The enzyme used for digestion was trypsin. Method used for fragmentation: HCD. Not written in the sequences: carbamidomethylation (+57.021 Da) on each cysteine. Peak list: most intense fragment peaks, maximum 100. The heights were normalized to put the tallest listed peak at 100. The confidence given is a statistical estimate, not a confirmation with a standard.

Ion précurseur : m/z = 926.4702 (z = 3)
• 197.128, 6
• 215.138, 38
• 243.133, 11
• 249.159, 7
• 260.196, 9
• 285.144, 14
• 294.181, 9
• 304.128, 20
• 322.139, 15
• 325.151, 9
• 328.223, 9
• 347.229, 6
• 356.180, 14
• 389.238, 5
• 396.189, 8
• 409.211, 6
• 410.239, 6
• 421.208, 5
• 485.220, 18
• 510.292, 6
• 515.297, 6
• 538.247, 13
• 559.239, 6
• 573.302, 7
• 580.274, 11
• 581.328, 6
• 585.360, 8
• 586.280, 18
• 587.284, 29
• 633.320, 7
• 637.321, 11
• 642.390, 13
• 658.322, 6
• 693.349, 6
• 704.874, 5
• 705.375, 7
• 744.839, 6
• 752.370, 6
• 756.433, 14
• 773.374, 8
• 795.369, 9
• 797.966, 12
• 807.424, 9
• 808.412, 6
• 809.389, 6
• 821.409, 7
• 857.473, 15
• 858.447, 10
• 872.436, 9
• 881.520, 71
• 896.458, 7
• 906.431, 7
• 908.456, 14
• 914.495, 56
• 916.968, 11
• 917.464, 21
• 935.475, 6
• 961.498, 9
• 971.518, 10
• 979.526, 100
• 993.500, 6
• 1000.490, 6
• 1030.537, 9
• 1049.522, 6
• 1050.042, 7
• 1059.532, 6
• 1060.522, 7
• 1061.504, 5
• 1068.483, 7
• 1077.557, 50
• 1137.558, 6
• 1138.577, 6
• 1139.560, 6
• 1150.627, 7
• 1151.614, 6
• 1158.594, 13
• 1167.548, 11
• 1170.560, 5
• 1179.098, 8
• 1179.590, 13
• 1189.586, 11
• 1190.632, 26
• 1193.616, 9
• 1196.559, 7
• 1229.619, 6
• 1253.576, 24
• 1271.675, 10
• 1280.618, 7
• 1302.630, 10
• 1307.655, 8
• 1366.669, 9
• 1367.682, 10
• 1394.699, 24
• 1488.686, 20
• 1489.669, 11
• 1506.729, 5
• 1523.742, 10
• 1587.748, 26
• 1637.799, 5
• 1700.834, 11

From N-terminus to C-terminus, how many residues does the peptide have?
A total of 26 residues.

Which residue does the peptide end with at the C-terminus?
Lysine, K.

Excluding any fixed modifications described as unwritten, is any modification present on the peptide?
No, none.

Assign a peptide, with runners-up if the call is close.
SSFVCVILSHGDEGVIYGTNGPVELK, almost certain

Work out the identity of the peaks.
914.495 -> y(9); 1077.557 -> y(10); 1587.748 -> b(15); 1190.632 -> y(11); 1488.686 -> b(14); 304.128 -> b(3)-H2O; 322.139 -> b(3); 857.473 -> y(8); 756.433 -> y(7); 642.390 -> y(6); 1179.590 -> y(22)++ M+1; 1700.834 -> b(16); 1302.630 -> b(12); 1271.675 -> y(12)-H2O; 260.196 -> y(2); 1179.098 -> y(22)++; 585.360 -> y(5); 1060.522 -> y(10)-NH3; 744.839 -> b(14)++; 993.500 -> b(9); 1059.532 -> y(10)-H2O; 421.208 -> b(4); 1170.560 -> y(22)-NH3++; 389.238 -> y(3)
Apparently also in the isolation window: TILESNDVPGMLAYSLK, 2+, precursor 925.98. Ions: 215.138 -> b(2); 328.223 -> b(3); 347.229 -> y(3); 510.292 -> y(4); 581.328 -> y(5); 872.436 -> b(8); 979.526 -> y(9); 1193.616 -> y(11); 1394.699 -> y(13); 1523.742 -> y(14)